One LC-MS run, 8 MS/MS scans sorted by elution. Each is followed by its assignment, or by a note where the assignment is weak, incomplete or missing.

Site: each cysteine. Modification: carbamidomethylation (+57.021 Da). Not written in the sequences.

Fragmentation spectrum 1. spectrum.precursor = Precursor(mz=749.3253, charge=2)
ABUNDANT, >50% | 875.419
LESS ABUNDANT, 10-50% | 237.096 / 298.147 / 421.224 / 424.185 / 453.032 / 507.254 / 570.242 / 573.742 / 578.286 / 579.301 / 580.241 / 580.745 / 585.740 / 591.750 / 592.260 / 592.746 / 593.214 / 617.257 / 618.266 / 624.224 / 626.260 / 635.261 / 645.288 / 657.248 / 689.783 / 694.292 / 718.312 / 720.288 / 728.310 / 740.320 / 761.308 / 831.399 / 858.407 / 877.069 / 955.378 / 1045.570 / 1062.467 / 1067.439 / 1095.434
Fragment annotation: nothing assigned
Top hit: unidentified

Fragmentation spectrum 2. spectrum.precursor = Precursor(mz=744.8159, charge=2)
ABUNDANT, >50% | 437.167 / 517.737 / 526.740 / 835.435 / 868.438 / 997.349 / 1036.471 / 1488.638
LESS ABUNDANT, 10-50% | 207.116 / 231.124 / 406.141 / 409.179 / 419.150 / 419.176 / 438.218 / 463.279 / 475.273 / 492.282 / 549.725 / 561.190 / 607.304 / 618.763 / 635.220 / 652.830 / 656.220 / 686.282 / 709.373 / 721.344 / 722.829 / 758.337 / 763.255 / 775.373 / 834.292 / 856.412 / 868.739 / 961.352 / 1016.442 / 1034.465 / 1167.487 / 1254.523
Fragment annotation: y4 = 492.282, y5 = 607.304, y6 = 721.344, y8++ = 526.740, y9 = 1167.487, y10 = 1254.523, b4 = 437.167, b8 = 997.349, y8-H2O = 1034.465, y8-H2O++ = 517.737, y10-H2O++ = 618.763, b4-H2O = 419.150, a2 = 207.116, internal DW[Oxidation]EN = 561.190
Top hit: YASDW[Oxidation]ENDPTFK 65%; else anything else 35%

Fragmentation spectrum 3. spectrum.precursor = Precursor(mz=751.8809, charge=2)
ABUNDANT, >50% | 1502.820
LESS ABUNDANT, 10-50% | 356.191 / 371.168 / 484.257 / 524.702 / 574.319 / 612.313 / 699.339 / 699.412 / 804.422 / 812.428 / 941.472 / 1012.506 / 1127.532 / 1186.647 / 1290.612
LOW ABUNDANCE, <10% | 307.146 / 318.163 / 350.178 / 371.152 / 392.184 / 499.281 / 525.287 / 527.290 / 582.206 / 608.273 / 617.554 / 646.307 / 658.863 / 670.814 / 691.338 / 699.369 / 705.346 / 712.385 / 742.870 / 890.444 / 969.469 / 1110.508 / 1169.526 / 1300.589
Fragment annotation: y3 = 371.168, y4 = 484.257, y5 = 612.313, y6 = 699.339, y6++ = 350.178, y7 = 812.428, y8 = 941.472, y9 = 1012.506, y10 = 1127.532, y11 = 1290.612, b6 = 691.338, b7 = 804.422, b12++ = 699.369, y10-NH3 = 1110.508, p-H2O++ = 742.870, internal LYD = 392.184
Top hit: VLYDAEISQIHQS 99%

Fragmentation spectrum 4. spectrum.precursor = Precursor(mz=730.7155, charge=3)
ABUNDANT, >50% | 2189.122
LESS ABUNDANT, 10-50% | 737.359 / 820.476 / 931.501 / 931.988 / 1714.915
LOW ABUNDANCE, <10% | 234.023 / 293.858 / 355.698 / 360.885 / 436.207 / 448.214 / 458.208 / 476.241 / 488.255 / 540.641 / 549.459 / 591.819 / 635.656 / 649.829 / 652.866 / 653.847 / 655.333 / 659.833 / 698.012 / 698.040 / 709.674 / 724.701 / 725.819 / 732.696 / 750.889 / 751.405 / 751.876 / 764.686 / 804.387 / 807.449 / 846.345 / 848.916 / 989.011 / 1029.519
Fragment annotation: y8 = 820.476, y11++ = 591.819, y14++ = 750.889, y15++ = 807.449, y16 = 1714.915, y17++ = 931.501, y18++ = 989.011, b7 = 804.387, b4-H2O = 458.208, p-H2O+++ = 724.701
Top hit: VNN[Deamidated]FTLNFGPQHPAAHGVLR 75%; else VN[Deamidated]NFTLNFGPQHPAAHGVLR 10%; else anything else 15%
Too few site-determining ions to place the modification firmly.

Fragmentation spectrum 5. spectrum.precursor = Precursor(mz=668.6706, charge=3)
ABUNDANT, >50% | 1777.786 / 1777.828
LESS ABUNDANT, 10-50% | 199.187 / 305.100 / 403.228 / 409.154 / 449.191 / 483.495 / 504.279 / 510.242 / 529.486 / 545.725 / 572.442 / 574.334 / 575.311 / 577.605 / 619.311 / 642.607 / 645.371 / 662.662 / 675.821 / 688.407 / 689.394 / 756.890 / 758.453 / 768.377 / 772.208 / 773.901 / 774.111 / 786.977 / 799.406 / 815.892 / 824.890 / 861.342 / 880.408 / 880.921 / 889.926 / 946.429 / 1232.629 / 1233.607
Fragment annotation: y3 = 403.228, y4 = 504.279, y5 = 575.311, y6 = 688.407, y10 = 1233.607, y14++ = 824.890, y15 = 1777.828, y14-H2O++ = 815.892, y15-H2O++ = 880.408, p-H2O+++ = 662.662
Top hit: LLEN[Deamidated]GDKWETEIATN[Deamidated]LR 80%; else anything else 20%

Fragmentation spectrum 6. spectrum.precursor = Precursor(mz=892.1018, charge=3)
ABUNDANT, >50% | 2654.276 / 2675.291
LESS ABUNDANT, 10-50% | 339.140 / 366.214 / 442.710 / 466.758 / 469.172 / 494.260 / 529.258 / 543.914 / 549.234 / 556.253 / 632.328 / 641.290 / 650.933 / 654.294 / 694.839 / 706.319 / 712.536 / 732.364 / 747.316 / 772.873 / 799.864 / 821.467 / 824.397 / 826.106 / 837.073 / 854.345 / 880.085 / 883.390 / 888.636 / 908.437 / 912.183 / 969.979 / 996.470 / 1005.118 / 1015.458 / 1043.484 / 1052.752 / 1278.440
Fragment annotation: y4 = 494.260, y14++ = 732.364, b9 = 883.390, b10 = 996.470, b11++ = 556.253, b15++ = 706.319, y13-H2O++ = 694.839, b14-NH3++ = 654.294
Top hit: MHGGAPANFLDVGGSANEQQVVEAFK with an M+1 precursor 50%; else anything else 50%

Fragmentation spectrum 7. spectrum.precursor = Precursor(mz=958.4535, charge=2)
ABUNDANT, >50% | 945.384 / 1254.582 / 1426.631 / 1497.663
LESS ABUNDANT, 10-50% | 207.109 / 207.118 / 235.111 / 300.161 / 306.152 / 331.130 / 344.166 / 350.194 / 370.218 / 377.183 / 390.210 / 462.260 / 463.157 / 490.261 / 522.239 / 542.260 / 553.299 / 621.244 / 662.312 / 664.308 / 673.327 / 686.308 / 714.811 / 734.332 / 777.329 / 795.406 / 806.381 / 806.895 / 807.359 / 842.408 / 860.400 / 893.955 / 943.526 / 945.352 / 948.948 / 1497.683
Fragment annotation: y7 = 945.384, y10 = 1254.582, y12 = 1426.631, y13 = 1497.663, b2 = 235.111, b5 = 490.261, b7 = 662.312, a2 = 207.109
Top hit: AYALAN[Deamidated]GPIVMEMDTYR 65%; else anything else 35%

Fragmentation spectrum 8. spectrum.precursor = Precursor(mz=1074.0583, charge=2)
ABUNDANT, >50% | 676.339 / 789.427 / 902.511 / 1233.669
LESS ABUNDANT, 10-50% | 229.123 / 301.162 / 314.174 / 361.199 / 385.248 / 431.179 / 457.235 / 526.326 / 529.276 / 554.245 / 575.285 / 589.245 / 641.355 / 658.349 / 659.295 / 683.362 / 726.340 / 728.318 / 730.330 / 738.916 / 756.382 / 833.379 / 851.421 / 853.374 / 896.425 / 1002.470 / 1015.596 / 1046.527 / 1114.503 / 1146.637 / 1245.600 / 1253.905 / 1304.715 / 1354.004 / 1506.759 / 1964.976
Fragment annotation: y2 = 361.199, y4 = 575.285, y5 = 676.339, y6 = 789.427, y7 = 902.511, y8 = 1015.596, y9 = 1146.637, y10 = 1233.669, y11 = 1304.715, y13 = 1506.759, b3 = 314.174, b5 = 526.326, b6 = 641.355, b7 = 756.382, b12 = 1245.600, b9-H2O = 896.425, b11-H2O = 1114.503, internal LDDS = 431.179
Top hit: LAEVLDDSASMLLLTDVWR 99%

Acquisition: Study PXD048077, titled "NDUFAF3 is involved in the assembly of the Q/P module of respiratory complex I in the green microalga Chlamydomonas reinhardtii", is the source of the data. The analysed material came from Chlamydomonas reinhardtii. Recorded for this sample: material: purified mitochondria; extract: immunoprecipitation eluate. Proteolysis was carried out with trypsin. MS instrument: Q Exactive.